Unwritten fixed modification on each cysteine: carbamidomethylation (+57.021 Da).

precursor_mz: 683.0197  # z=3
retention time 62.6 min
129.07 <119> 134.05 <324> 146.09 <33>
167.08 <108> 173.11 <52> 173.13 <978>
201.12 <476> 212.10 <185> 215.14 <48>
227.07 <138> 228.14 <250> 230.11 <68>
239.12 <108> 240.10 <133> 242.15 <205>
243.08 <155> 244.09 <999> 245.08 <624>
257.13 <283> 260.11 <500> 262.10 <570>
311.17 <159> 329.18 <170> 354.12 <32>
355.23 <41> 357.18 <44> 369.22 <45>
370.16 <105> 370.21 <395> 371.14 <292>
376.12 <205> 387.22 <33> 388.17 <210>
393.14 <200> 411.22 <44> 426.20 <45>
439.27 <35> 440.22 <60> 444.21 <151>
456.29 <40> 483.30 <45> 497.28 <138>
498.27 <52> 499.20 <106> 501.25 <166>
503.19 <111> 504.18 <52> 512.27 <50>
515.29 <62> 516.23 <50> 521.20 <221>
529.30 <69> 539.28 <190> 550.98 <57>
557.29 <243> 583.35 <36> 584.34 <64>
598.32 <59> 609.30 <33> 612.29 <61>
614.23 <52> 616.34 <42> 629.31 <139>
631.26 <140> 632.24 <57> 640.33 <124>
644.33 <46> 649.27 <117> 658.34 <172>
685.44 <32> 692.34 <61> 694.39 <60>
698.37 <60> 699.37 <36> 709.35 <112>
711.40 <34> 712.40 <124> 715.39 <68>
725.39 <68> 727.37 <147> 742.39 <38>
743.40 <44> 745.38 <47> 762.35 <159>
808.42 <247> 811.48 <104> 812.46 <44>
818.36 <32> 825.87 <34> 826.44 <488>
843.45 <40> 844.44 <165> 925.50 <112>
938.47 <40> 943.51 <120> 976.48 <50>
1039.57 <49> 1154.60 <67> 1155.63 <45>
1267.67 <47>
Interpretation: TVQDLTSVVQTLLQQMQD
Chance of being right: 0.99
From protein: Heat shock factor-binding protein 1 (HSBP1, O75506)
Location: 8-25
Precursor neutral mass: 2046.037 Da
Order not fixed by the main ion series: T1-V2, S7-V8, T11-L12
Marked peaks: y1 at 134.05 | y2 at 262.10 | y3 at 393.14 | y4 at 521.20 | y5 at 649.27 | y6 at 762.35 | y8 at 976.48 | b2 at 201.12 | b3 at 329.18 | b4 at 444.21 | b5 at 557.29 | b6 at 658.34 | b8 at 844.44 | b9 at 943.51 | y2-H2O at 244.09 | y2-NH3 at 245.08 | y3-NH3 at 376.12 | y4-H2O at 503.19 | y5-H2O at 631.26 | b3-H2O at 311.17 | b4-H2O at 426.20 | b5-H2O at 539.28 | b6-H2O at 640.33 | b7-H2O at 727.37 | b8-H2O at 826.44 | b9-H2O at 925.50 | a2 at 173.13 | a5 at 529.30 | QT-H2O internal at 212.10 | LT internal at 215.14 | VQ internal at 228.14 | QT internal at 230.11 | LQ internal at 242.15 | QQ internal at 257.13 | QM internal at 260.11 | LLQ internal at 355.23 | QDL internal at 357.18 | LQQ internal at 370.21 | TSVV internal at 387.22 | QQM internal at 388.17 | LQQM internal at 501.25 | QQMQ internal at 516.23

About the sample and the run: Sample species: Homo sapiens. The method of fragmentation was HCD.